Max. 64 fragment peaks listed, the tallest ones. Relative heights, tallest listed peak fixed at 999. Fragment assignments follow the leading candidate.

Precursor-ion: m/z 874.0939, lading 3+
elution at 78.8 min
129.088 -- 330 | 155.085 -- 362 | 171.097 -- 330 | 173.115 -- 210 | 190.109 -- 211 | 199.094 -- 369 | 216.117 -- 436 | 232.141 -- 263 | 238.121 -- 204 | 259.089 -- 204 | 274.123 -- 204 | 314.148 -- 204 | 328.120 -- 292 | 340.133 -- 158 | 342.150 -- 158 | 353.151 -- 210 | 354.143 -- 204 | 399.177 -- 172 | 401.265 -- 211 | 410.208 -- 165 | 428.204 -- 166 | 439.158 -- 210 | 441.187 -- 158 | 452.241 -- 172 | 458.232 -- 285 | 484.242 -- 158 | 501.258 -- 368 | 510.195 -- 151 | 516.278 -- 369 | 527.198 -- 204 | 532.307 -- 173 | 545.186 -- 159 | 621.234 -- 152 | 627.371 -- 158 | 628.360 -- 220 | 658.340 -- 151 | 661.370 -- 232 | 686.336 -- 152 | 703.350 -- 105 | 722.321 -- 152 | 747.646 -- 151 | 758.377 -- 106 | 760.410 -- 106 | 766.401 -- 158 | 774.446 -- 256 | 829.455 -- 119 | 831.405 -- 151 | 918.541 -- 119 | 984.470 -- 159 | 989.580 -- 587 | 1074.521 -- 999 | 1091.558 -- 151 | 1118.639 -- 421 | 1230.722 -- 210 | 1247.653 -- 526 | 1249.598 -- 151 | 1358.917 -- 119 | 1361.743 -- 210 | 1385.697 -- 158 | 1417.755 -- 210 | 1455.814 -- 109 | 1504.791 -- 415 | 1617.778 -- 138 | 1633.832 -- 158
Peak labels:
mz,ion
661.370,y(5)
774.446,y(6)
989.580,y(8)
1247.653,y(10)
1417.755,y(12)
1504.791,y(13)
1633.832,y(14)
527.198,b(5)-H2O
First choice: EATNEELAEESGIEESKIEMLLR
Certainty: fairly high
PTMs: none
Molecular formula: C109H182N28O44S
Calculated monoisotopic mass: 2619.2585 Da
Mass error: +0.5 ppm
Share of listed intensity explained: 18%
Bond coverage: 7 of 22
Source protein: RNA polymerase sigma factor (Cgl1919, Q79VF3)
Protein positions: 196-218
Taxon: Corynebacterium glutamicum
Precursor neutral mass: 2619.260 Da

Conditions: Taxonomy: Corynebacterium glutamicum ATCC 13032. Sample details: strain: ATCC 13032; genotype: wild type; material: cells; medium: glucose minimal medium; time: late exponential phase; treatment: regular iron; dose: 36 µM iron. Peptides were produced with trypsin as the protease. The spectra were recorded on TripleTOF 6600.